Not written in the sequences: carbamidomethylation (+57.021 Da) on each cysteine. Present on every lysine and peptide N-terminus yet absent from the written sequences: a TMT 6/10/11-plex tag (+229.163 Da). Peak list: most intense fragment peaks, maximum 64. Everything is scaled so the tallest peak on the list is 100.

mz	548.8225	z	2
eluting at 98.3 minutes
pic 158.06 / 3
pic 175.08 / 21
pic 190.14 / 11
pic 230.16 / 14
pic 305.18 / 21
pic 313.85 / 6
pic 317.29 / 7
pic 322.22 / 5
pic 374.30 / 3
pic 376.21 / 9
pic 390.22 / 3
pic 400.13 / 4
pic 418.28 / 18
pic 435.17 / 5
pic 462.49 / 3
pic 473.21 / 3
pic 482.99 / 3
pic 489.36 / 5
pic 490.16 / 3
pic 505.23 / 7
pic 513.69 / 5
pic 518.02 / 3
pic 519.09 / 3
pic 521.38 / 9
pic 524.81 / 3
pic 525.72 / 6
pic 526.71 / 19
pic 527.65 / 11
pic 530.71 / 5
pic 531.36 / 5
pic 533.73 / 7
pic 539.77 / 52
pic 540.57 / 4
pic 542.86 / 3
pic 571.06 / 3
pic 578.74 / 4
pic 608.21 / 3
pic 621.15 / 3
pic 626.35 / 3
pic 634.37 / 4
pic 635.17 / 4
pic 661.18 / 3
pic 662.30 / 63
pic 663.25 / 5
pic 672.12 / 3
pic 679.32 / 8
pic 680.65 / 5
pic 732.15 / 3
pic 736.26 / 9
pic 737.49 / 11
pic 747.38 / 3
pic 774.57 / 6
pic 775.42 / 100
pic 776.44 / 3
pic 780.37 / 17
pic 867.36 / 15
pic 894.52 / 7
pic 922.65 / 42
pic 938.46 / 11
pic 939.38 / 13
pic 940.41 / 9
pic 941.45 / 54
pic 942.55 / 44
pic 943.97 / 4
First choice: STMLLFR
Confidence: 95%
Chemical formula: C47[13C]4H86N11[15N]O12S
Mass error: -0.8 ppm
Backbone bonds with an ion: 5 of 6
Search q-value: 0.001
Source protein: Narbonolide/10-deoxymethynolide synthase PikA1 (PAPYR_8948, A0ABQ8U9J5)
Location: 280-286
Taxon: Paratrimastix pyriformis
Observed mass: 1095.630 Da
Order not shown by the fragments: M3-L4
Explained peaks:
y1-NH3 158.06
y1 175.08
y2-NH3 305.18
b1 317.29
y2 322.22
a2 390.22
b2-H2O 400.13
b2 418.28
y3 435.17
a3 521.38
p-H2O++ 539.77
a4 634.37
b4 662.30
b4 iso1 663.25
y5 679.32
b5 775.42
b5 iso1 776.44
y6 780.37
a6 894.52
b6 922.65

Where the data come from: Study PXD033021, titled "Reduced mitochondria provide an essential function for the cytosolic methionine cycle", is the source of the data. Organism(s): Paratrimastix pyriformis. Experimental condition: material: cells; tmt channels: differential centrifugation subcellular fractions (LOPIT). Proteins were digested with trypsin. The spectra come from Orbitrap Fusion, and fragmentation was by CID. Fragments were measured at unit resolution, so match them within 0.5 m/z.